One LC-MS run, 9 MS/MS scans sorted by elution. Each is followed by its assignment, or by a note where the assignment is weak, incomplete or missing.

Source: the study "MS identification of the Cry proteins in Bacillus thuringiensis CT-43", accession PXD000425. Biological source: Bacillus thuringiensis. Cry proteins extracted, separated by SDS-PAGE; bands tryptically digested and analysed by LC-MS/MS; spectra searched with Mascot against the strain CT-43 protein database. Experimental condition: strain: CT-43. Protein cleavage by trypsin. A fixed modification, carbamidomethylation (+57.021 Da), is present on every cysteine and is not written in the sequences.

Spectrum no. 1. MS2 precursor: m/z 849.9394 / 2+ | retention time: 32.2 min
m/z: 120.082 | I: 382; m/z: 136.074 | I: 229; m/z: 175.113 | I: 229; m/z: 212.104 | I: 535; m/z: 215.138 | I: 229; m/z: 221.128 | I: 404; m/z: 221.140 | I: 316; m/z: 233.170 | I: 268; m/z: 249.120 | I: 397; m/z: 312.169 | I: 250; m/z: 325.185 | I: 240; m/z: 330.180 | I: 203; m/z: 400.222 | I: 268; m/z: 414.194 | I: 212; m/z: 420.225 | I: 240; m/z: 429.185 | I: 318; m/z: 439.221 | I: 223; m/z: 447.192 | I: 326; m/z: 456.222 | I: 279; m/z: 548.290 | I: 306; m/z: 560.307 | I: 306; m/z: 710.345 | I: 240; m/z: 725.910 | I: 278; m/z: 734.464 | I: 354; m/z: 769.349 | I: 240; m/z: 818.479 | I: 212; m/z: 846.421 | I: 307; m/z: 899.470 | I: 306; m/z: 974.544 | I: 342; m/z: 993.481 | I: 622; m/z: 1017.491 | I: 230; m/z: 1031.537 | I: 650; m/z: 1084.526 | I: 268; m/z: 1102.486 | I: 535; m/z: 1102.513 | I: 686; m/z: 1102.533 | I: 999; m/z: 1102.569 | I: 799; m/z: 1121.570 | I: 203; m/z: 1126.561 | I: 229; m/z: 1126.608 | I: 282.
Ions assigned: 846.421 y8, 993.481 y9 +F, 1121.570 y10 +K, 249.120 b2 +TF, 221.128 a2, 120.082 Imm-F
Possible sequences: {"TFISEKFGNQGDSLR": "90%"}

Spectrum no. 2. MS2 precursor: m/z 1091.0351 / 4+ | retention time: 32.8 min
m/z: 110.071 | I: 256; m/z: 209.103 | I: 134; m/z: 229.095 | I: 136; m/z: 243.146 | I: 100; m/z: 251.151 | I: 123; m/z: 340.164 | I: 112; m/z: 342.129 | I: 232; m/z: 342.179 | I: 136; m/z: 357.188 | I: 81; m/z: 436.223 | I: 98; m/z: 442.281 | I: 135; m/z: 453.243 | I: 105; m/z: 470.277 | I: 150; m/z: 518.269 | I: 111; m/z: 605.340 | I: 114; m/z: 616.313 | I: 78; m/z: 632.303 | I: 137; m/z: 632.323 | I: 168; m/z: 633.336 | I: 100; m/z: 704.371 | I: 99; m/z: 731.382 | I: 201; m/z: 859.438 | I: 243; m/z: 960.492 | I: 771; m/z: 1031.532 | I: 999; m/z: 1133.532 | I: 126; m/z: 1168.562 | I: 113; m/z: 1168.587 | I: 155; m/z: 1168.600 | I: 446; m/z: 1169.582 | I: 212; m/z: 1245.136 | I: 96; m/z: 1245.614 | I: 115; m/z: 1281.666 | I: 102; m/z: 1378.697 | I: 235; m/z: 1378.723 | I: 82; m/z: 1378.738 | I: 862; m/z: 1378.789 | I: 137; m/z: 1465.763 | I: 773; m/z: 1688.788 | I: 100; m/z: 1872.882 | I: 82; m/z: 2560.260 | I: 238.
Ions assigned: 518.269 y4, 632.303 y5 +N, 731.382 y6 +V, 859.438 y7 +Q, 960.492 y8 +T, 1031.532 y9 +A, 1168.587 y10 +H, 1281.666 y11 +I, 1378.723 y12 +P, 1465.763 y13 +S, 2560.260 y23, 243.146 b2 +KN, 357.188 b3 +N, 470.277 b4 +I, 633.336 b5 +Y, 704.371 b6 +A, 632.323 y11-H2O++, 340.164 b3-NH3, 453.243 b4-NH3, 616.313 b5-NH3, 436.223 b8-H2O++, 442.281 a4, 605.340 a5, 209.103 internal-HA, 229.095 internal-NN, 251.151 internal-IH, 342.129 internal-PED, 342.179 internal-NNI, 110.071 Imm-H, 1169.582 y10 iso1
Possible sequences: {"KNNIYAANENGTM(+15.99)IHLAPEDYTGFTISPIHATQVNNQTR as its M+1 isotope": "90%"}

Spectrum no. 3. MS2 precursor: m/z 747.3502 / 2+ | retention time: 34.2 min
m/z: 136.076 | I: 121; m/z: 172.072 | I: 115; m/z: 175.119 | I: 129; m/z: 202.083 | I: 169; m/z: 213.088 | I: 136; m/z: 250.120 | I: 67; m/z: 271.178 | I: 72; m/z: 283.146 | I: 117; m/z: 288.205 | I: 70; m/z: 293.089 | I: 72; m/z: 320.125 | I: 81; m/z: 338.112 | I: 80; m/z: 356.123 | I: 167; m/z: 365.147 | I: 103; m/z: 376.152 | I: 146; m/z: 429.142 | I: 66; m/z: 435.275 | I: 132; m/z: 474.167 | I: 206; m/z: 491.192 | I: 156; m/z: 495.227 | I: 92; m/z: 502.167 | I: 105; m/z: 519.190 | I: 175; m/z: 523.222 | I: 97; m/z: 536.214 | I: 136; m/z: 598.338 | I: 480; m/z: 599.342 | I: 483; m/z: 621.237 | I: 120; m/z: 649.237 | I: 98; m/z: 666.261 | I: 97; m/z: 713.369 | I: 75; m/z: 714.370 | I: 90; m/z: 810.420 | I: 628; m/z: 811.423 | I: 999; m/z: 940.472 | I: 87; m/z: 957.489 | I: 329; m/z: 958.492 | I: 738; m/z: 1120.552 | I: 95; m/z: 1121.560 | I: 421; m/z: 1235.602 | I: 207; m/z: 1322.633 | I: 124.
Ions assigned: 175.119 y1 +R, 288.205 y2 +I, 435.275 y3 +F, 598.338 y4 +Y, 713.369 y5 +D, 810.420 y6 +P, 957.489 y7 +F, 1120.552 y8 +Y, 172.072 b2 +GN, 536.214 b5 +SNY, 271.178 y2-NH3, 356.123 b4-NH3, 519.190 b5-NH3, 666.261 b6-NH3, 365.147 internal-SNY, 376.152 internal-PDY, 523.222 internal-YFPD, 136.076 Imm-Y, 599.342 y4 iso1, 714.370 y5 iso1, 811.423 y6 iso1, 958.492 y7 iso1, 1121.560 y8 iso1
Possible sequences: {"GNSNYFPDYFIR as its M+1 isotope": "80%", "GDSNYFPDYFIR": "10%"}

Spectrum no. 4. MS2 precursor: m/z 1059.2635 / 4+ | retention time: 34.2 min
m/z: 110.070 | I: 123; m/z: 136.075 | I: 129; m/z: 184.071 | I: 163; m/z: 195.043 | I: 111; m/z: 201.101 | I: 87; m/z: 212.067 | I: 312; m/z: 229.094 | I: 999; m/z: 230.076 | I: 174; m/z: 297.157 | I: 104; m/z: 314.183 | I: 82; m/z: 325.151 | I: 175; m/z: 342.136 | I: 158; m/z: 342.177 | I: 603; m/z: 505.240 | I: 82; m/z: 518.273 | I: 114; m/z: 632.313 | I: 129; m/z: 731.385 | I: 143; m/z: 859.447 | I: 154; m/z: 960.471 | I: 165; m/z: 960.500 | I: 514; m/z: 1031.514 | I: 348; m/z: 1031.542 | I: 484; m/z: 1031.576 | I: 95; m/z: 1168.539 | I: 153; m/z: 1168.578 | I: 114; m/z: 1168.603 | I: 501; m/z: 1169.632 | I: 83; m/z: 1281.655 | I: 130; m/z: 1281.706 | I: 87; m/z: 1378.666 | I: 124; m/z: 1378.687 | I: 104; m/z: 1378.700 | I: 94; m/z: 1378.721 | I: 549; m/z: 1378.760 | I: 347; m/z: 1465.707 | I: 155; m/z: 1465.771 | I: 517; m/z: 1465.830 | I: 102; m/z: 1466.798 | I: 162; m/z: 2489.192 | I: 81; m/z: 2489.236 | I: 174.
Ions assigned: 518.273 y4, 632.313 y5 +N, 731.385 y6 +V, 859.447 y7 +Q, 960.500 y8 +T, 1031.514 y9 +A, 1168.578 y10 +H, 1281.655 y11 +I, 1378.721 y12 +P, 1465.771 y13 +S, 229.094 b2 +NN, 342.177 b3 +I, 505.240 b4 +Y, 212.067 b2-NH3, 325.151 b3-NH3, 201.101 a2, 314.183 a3, 230.076 internal-DN, 110.070 Imm-H, 136.075 Imm-Y
Possible sequences: {"NNIYAVHENGTM(+15.99)IHLAPEDNTGFTISPIHATQVNNQTR": "85%"}

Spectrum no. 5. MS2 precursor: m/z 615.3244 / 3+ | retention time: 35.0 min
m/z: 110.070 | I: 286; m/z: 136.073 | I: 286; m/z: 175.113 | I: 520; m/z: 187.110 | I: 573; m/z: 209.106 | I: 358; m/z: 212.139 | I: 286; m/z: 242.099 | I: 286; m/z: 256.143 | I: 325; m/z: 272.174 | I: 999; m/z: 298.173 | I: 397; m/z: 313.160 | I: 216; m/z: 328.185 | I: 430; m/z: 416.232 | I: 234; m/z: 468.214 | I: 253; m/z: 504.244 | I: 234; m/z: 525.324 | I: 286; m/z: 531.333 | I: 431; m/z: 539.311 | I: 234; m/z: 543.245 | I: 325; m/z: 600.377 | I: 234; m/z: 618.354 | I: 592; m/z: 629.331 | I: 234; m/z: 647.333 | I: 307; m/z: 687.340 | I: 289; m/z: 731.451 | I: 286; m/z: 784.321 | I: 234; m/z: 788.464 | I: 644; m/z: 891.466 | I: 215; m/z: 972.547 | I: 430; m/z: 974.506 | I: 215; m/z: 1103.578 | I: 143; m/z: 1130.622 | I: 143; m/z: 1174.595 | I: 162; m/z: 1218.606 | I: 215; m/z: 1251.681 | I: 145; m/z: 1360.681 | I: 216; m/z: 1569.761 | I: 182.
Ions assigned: 618.354 y6, 788.464 y8 +GI, 1103.578 y10 +EW, 1218.606 y11 +D, 328.185 b3 +DVI, 187.110 a2
Possible sequences: {"DVILNADEWGISAATLR": "90%"}

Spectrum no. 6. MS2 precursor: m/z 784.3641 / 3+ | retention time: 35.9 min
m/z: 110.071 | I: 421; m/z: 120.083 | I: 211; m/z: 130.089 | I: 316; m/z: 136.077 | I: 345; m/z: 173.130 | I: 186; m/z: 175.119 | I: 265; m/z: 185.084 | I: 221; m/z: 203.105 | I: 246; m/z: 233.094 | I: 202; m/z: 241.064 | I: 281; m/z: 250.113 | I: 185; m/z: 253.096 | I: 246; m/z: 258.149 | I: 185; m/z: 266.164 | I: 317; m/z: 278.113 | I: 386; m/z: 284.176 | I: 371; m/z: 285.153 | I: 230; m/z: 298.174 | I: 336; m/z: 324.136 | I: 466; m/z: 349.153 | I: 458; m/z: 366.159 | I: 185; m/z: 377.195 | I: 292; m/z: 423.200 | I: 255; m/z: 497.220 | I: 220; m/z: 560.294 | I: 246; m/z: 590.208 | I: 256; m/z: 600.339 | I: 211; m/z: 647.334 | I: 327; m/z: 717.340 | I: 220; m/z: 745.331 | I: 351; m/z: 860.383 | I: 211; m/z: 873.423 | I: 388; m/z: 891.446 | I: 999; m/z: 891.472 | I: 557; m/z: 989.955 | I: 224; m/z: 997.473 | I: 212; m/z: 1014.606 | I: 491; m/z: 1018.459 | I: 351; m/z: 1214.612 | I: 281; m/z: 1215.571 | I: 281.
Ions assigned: 284.176 y2 +HK, 891.446 y7, 1018.459 y17++, 203.105 b2 +TT, 130.089 y1-NH3, 873.423 y7-H2O, 298.174 b3-H2O, 349.153 internal-AYN, 423.200 internal-VAHD, 745.331 internal-PFSFEH, 110.071 Imm-H, 120.083 Imm-F, 136.077 Imm-Y
Possible sequences: {"TTICDAYNVVAHDPFSFEHK": "60%"}

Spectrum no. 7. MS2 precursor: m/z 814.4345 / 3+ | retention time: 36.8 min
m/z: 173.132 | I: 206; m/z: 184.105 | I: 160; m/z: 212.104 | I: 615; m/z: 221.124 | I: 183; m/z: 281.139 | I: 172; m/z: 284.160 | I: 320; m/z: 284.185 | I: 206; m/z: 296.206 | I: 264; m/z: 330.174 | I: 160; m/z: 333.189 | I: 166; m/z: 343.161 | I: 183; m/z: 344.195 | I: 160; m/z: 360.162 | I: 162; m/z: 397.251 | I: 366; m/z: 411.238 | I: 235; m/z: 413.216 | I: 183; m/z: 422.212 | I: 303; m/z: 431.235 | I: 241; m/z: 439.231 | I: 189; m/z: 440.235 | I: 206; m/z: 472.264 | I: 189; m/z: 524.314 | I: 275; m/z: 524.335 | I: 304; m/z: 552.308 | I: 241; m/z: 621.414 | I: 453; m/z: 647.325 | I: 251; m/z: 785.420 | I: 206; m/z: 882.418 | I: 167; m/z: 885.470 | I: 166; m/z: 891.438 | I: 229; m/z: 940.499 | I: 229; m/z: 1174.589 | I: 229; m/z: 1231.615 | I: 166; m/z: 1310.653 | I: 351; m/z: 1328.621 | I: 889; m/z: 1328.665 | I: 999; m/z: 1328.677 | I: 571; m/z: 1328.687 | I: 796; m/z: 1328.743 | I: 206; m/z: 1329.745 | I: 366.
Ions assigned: 333.189 y3 +SAR, 885.470 y8, 1174.589 y11 +STT, 1231.615 y12 +G, 1328.665 y13 +P, 940.499 y19++, 1310.653 y13-H2O, 397.251 b4-H2O, 173.132 a2, 343.161 internal-PGST, 439.231 internal-THSL
Possible sequences: {"LSITFPNIGGLPGSTTTHSLNSAR": "90%"}

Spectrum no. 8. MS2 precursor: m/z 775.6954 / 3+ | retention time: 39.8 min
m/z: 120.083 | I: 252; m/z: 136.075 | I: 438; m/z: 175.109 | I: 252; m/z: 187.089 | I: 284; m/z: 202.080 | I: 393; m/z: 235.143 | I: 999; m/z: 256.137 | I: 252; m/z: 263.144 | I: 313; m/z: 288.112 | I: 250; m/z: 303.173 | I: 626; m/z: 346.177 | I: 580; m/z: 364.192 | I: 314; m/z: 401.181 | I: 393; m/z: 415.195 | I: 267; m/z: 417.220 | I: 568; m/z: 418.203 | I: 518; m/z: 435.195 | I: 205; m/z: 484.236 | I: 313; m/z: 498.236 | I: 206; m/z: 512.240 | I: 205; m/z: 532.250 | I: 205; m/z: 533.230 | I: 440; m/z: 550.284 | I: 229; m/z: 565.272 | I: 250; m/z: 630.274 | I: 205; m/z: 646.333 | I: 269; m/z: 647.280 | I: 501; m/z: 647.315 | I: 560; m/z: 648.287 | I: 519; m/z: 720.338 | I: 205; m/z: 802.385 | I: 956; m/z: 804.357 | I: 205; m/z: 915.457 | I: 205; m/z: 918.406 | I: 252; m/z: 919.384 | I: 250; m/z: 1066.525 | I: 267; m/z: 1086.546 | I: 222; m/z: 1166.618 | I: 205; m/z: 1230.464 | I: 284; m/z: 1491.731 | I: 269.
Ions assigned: 303.173 y3 +GAR, 417.220 y4 +N, 532.250 y5 +D, 802.385 y8 +GVN, 263.144 b2 +VY, 364.192 b3 +T, 550.284 b5 +VS, 346.177 b3-H2O, 646.333 b6-H2O, 647.315 b6-NH3, 235.143 a2, 415.195 internal-SNVN, 136.075 Imm-Y
Possible sequences: {"VYTVSNVNTTTNNDGVNDNGAR": "90%"}

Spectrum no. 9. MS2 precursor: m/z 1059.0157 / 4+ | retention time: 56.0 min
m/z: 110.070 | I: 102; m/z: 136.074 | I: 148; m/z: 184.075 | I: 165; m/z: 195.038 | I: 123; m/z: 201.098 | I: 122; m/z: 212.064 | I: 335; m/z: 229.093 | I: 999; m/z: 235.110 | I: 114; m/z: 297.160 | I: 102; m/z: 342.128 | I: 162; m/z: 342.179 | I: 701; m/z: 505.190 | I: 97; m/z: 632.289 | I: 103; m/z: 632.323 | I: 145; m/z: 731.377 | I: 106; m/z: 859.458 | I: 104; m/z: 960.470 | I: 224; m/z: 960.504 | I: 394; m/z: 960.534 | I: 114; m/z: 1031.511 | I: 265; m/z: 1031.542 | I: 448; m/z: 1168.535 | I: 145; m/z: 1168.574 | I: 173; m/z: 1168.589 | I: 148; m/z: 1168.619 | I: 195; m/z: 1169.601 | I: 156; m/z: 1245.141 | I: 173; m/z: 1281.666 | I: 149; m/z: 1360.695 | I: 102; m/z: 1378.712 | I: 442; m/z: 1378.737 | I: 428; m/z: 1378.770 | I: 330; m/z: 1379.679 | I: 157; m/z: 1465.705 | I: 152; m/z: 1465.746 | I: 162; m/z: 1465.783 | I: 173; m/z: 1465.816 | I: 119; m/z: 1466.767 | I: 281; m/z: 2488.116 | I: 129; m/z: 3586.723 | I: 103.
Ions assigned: 632.323 y5, 731.377 y6 +V, 960.470 y8 +TQ, 1031.511 y9 +A, 1168.589 y10 +H, 1281.666 y11 +I, 1378.712 y12 +P, 1465.746 y13 +S, 229.093 b2 +NN, 342.179 b3 +I, 1360.695 y12-H2O, 212.064 b2-NH3, 201.098 a2, 342.128 internal-PED, 505.190 internal-PEDY, 110.070 Imm-H, 136.074 Imm-Y, 1169.601 y10 iso1
Possible sequences: {"NNIYAANENGTM(+15.99)IHLAPEDYTGFTISPIHATQVNNQTR as its M+1 isotope": "90%"}